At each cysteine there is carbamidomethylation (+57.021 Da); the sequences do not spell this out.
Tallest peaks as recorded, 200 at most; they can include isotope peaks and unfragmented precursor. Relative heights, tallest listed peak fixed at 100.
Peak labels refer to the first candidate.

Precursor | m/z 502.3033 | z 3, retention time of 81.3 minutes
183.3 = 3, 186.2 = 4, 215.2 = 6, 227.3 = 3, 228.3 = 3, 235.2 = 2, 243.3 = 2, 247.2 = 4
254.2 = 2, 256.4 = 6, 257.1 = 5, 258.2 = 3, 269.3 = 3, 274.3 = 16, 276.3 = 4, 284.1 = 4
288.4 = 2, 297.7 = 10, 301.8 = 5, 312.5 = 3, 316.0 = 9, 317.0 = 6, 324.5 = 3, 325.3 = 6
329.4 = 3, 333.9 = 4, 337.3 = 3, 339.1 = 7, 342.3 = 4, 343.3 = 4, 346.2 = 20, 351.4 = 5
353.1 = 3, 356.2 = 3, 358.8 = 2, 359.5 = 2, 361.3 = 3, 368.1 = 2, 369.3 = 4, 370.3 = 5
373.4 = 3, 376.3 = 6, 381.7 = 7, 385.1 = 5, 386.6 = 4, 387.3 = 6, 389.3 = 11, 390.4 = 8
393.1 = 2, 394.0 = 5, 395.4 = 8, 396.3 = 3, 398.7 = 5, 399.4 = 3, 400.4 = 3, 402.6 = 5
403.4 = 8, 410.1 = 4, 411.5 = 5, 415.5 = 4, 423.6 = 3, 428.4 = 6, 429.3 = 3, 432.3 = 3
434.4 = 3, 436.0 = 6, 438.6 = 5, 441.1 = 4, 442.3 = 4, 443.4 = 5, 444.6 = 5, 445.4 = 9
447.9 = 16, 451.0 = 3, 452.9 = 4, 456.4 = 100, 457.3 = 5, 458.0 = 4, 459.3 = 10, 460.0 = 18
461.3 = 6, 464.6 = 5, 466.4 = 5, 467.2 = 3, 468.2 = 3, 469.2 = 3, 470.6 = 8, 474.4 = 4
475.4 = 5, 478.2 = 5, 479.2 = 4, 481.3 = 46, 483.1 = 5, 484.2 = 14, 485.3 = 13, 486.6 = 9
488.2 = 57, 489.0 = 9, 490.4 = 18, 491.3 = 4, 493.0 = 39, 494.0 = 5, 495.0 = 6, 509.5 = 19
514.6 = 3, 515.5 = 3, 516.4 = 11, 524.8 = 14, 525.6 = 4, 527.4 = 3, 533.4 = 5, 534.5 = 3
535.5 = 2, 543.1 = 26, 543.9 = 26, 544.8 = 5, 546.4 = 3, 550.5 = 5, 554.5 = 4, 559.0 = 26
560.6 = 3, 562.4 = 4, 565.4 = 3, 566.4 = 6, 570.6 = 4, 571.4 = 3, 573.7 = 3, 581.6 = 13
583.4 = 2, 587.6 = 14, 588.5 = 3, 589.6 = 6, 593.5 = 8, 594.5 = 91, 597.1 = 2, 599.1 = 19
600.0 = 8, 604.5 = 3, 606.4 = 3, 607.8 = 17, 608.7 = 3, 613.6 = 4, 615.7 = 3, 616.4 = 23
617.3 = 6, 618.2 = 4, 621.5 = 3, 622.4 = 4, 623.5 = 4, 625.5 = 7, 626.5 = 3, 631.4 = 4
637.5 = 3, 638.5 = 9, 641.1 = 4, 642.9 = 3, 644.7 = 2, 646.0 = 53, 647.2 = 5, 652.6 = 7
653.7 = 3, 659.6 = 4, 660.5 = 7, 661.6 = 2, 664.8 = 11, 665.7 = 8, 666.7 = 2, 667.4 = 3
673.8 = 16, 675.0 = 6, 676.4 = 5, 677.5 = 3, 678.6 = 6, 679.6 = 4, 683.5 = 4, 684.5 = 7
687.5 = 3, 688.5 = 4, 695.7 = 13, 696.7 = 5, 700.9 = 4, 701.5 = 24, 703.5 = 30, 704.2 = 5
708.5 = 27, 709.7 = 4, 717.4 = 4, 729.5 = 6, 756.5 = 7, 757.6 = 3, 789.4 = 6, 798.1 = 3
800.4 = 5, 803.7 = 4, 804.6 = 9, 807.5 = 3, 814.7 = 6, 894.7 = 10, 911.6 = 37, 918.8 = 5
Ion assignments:
  274.3 y2
  389.3 y3
  587.6 y5
  701.5 y6
  911.6 y8
  456.4 y8^2
  481.3 b4
  594.5 b5
  297.7 b5^2
  346.2 b6^2
  804.6 b7
  460.0 b8^2
  509.5 b9^2
  559.0 b10^2
  616.4 b11^2 or y11-H2O^2
  588.5 y5 iso1
Interpretation: RVPQIPLNVVDVR [99%]
Calculated mass: 1503.8885 Da; Bond coverage: 8 of 12; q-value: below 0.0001; Protein: Oxidoreductase family protein (NWMN_0321, A0A0H3K658); Organism: Staphylococcus aureus; Order not fixed by the main ion series: R1-Q4, V12-R13

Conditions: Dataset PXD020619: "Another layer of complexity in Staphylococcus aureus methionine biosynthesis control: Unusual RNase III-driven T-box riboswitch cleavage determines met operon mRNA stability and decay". Species of origin: Staphylococcus aureus subsp. aureus str. Newman. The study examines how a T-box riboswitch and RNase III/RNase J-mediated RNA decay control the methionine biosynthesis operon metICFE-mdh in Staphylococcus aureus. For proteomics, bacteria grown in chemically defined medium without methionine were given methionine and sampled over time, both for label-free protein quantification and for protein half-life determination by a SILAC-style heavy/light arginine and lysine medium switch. Peptides were produced with trypsin as the protease. Dissociation method: CID. Expect fragment mass errors of up to 0.5 m/z.